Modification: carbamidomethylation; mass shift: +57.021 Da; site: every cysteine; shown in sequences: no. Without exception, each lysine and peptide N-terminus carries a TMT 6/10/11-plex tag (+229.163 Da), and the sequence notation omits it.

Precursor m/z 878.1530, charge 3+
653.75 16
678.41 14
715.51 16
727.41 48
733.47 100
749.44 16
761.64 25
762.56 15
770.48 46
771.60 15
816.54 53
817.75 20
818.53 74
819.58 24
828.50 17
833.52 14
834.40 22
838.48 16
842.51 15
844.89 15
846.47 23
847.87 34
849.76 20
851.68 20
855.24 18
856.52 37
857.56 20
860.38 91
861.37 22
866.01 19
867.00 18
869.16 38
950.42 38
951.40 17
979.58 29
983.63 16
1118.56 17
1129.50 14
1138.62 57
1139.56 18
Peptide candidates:
1. GEPDAAPLSAPAFSLVFPM(ox)LK, 0.90
Chemical formula: C117[13C]8H196N24[15N]2O33S | Calculated mass: 2631.4388 Da | Error: -0.6 ppm | Share of listed intensity explained: 32% | Bonds covered: 5 of 20 | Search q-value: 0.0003 | Neutral mass: 2631.437 Da | Stretches of unproven order: G1-A6, P7-A10, P11-F13, S14-L15, V16-F17, P18-K21
Peak labels:
  733.47 y4
  1138.62 b10
  727.41 b13++
  770.48 b6
  950.42 b17++
  979.58 y6
  1139.56 b10 isotope
  715.51 y4-H2O
  771.60 b6 isotope

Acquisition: Sample: Mus musculus. The sample: strain: NIH3T3; material: cell lysate; extract: biotinylated 20(S)-hydroxycholesterol probe pulldown; method: TMT6plex labelling, real-time search. The proteins underwent trypsin digestion. Precursors were fragmented using CID. Low-resolution MS/MS; allow 0.5 m/z on fragment masses.